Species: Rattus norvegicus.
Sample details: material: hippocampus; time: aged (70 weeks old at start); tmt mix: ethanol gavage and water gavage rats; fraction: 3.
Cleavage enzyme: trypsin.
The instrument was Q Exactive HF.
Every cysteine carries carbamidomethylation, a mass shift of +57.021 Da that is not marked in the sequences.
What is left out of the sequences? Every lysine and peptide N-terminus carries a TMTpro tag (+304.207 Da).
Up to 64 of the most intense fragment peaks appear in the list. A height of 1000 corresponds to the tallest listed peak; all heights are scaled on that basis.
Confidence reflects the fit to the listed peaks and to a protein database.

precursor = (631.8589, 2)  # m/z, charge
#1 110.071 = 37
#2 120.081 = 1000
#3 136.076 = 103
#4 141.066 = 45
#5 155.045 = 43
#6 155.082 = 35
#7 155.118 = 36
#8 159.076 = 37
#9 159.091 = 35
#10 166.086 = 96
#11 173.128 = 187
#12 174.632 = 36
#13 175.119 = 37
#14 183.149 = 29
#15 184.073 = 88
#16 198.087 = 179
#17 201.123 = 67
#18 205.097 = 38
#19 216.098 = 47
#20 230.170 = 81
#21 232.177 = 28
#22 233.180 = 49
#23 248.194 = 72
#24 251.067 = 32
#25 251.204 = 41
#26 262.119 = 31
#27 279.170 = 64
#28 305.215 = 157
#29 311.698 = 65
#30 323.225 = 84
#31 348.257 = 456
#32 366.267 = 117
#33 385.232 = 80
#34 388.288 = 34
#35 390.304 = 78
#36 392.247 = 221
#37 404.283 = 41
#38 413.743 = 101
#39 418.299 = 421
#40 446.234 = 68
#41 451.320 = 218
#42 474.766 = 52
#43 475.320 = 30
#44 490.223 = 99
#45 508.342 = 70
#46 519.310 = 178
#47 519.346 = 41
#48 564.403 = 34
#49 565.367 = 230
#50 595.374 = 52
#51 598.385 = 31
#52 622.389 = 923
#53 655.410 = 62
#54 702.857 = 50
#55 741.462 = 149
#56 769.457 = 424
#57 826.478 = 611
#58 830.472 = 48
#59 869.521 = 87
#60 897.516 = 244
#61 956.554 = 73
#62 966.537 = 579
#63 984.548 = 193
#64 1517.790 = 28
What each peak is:
ion	m/z
y1	166.086
y2	279.170
b1	418.299
b2	565.367
b3	622.389
b4	769.457
b5	826.478
b6	897.516
b7	984.548
b7-H2O	966.537
a1	390.304
a4	741.462
a6	869.521
a7	956.554
internal AS-H2O	141.066
internal AS	159.076
internal SI-CO	173.128
internal GAS-H2O	198.087
internal SI	201.123
internal FG	205.097
internal GAS	216.098
internal GFG	262.119
imm F	120.081
whole tag	305.215
Proposed peptide: LFGFGASIF, 99%
Formula: C57[13C]7H92N10[15N]2O14; Calculated mass: 1261.7032 Da; Mass error: +0.1 ppm; Share of listed intensity explained: 66%; Bond coverage: 8 of 8; Precursor neutral mass: 1261.703 Da; Cleavage: one end was not made by the enzyme; Order not shown by the fragments: none